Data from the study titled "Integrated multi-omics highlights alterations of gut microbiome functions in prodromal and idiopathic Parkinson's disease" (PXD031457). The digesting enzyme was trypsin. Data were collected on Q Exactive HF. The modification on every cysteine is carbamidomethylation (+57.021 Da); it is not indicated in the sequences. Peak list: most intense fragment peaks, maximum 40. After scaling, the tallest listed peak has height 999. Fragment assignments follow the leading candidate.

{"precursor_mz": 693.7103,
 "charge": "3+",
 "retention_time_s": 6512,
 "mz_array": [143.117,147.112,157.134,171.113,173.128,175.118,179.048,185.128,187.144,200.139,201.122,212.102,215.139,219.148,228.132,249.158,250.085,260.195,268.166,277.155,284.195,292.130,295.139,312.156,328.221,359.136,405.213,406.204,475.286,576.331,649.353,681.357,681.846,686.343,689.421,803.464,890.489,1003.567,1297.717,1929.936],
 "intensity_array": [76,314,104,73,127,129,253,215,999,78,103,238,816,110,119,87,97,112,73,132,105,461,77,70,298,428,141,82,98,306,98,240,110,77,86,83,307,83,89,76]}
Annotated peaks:
y(1)	147.11
LS-CO internal	173.13
a(2)	187.14
QV-CO internal	200.14
LS internal	201.12
PGG internal	212.10
b(2)	215.14
QV internal	228.13
LY-CO internal	249.16
y(2)	260.20
LY internal	277.16
YQ internal	292.13
b(3)	328.22
PGGM[Oxidation] internal	359.14
LYQ internal	405.21
y(4)	475.29
y(5)	576.33
y(13)-CH4SO 2+	649.35
y(13) 2+	681.36
y(6)	689.42
y(7)	803.46
y(8)	890.49
y(9)	1003.57
y(13)-CH4SO	1297.72
Match: TLLYQVPGGM[Oxidation]LSNLTSQLK, near certain, 98%
Modifications: oxidation on M10 | Mass error: +0.4 ppm | Explained intensity: 77% | Backbone bonds with an ion: 11 of 18 | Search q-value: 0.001 | Precursor neutral mass: 2078.109 Da | Residues the ladder does not order: T1-L2, Y4-V6, P7-M10, S16-Q17